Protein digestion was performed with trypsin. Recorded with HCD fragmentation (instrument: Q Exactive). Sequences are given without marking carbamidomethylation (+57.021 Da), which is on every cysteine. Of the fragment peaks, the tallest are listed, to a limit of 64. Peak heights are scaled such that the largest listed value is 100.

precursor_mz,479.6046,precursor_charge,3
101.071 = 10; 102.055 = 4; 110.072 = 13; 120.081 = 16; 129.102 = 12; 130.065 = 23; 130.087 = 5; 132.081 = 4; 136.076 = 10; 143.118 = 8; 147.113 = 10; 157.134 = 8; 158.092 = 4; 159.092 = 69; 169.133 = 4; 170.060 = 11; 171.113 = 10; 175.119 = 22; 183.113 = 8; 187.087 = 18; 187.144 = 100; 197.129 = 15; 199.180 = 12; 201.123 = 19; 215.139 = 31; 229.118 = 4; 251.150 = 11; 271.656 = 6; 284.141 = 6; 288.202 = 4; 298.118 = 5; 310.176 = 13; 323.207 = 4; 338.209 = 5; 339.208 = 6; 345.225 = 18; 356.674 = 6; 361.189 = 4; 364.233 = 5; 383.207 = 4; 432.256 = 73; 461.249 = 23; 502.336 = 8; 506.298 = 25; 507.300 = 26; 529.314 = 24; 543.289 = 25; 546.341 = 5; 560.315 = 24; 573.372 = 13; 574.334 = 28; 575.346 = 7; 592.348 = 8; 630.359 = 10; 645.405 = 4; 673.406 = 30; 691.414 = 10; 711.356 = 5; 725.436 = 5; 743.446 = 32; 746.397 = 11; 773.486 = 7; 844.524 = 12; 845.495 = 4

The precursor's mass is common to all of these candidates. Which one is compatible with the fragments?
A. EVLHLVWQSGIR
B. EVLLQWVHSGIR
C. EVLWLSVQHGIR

Candidate A: EVLHLVWQSGIR.

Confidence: 0.99
Assigned peaks:
432.256	y4
159.092	W immonium
673.406	b6-H2O
574.334	b5-H2O
543.289	y5-NH3
560.315	y5
461.249	b4-H2O
175.119	y1
201.123	a2
345.225	y3
110.072	H immonium
746.397	y6
251.150	int(LH)
101.071	Q immonium
691.414	b6
171.113	int(GI)
592.348	b5
143.118	int(GI-CO)
271.656	y5-H2O++
364.233	int(LHL)
102.055	a1
288.202	y2
229.118	b2
158.092	y1-NH3